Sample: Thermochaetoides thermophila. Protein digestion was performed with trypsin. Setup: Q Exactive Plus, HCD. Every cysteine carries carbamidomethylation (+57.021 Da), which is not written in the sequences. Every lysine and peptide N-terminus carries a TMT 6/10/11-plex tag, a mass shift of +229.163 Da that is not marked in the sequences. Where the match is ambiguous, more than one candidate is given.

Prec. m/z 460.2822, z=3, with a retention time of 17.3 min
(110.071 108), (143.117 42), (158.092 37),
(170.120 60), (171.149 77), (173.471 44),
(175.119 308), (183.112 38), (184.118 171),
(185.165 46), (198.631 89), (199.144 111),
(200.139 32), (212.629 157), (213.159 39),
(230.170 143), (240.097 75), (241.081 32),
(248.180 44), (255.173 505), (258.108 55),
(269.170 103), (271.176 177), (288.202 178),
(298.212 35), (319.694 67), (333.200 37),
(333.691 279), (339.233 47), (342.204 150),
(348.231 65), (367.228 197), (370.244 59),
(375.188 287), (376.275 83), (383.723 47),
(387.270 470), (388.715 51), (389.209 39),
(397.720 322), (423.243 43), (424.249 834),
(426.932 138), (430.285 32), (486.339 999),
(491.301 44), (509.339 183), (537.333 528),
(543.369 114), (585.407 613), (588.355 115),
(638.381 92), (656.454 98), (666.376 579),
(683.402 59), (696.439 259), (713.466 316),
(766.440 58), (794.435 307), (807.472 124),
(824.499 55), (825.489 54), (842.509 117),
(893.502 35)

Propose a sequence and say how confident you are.
HGLEQVVVIR
ID confidence: high, 99%

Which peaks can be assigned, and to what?
- 175.119: y1
- 288.202: y2
- 387.270: y3
- 486.339: y4
- 585.407: y5
- 713.466: y6
- 842.509: y7
- 367.228: b1
- 184.118: b1²⁺
- 424.249: b2
- 212.629: b2²⁺
- 537.333: b3
- 269.170: b3²⁺
- 666.376: b4
- 333.691: b4²⁺
- 794.435: b5
- 397.720: b5²⁺
- 893.502: b6
- 158.092: y1-NH3
- 271.176: y2-NH3
- 370.244: y3-NH3
- 696.439: y6-NH3
- 824.499: y7-H2O
- 825.489: y7-NH3
- 388.715: b5-H2O²⁺
- 389.209: b5-NH3²⁺
- 339.233: a1
- 509.339: a3
- 638.381: a4
- 766.440: a5
- 171.149: internal-VV-CO
- 185.165: internal-VI-CO
- 199.144: internal-VV
- 213.159: internal-VI
- 240.097: internal-EQ-H2O
- 258.108: internal-EQ
- 298.212: internal-VVV
- 110.071: imm. H
- 230.170: whole tag